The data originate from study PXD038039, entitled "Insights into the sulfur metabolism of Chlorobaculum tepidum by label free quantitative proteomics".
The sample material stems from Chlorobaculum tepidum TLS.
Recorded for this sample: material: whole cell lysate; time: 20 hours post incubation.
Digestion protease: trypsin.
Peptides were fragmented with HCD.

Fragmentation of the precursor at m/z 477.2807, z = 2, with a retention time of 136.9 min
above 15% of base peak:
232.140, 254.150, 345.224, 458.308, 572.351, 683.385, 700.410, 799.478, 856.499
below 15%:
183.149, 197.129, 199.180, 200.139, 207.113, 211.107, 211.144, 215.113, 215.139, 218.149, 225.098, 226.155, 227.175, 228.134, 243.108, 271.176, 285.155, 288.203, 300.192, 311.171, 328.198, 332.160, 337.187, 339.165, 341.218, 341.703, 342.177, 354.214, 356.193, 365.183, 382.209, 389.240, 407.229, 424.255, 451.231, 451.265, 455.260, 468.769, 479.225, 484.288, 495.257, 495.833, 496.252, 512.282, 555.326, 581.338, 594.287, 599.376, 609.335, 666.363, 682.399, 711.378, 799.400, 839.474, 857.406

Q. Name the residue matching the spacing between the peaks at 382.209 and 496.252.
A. A difference of 114.043 is observed; it matches asparagine (N), residue mass 114.043.

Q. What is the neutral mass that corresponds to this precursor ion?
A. (m/z − 1.00728) × 2 = 952.547 Da.

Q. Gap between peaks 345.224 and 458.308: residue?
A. A gap of 113.084 fits leucine or isoleucine (L/I), residue mass 113.084.

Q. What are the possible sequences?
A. {"PGVQNLIGR": "99%"}

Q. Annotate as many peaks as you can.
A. 199.180 = int LI-CO, 200.139 = int VQ-CO, 215.113 = y2-NH3, 226.155 = a3, 227.175 = int LI, 228.134 = int VQ, 232.140 = y2, 243.108 = int QN, 254.150 = b3, 285.155 = int GVQ, 328.198 = y3-NH3, 341.218 = int NLI, 342.177 = int VQN, 345.224 = y3, 354.214 = a4, 356.193 = int QNL, 365.183 = b4-NH3, 382.209 = b4, 455.260 = int VQNL, 458.308 = y4, 468.769 = parent-NH3(2+), 479.225 = b5-NH3, 496.252 = b5, 555.326 = y5-NH3, 572.351 = y5, 581.338 = a6, 609.335 = b6, 683.385 = y6-NH3, 700.410 = y6, 799.478 = y7, 839.474 = y8-NH3, 856.499 = y8

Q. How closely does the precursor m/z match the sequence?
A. m/z calculated: 477.2800. Resulting error: +1.5 ppm.

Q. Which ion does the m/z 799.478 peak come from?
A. That peak, m/z 799.478, is y7: the last 7 residues (VQNLIGR), charge 1+.

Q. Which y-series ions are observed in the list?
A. y2, y3, y4, y5, y6, y7 and y8.

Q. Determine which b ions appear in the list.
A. b3, b4, b5 and b6.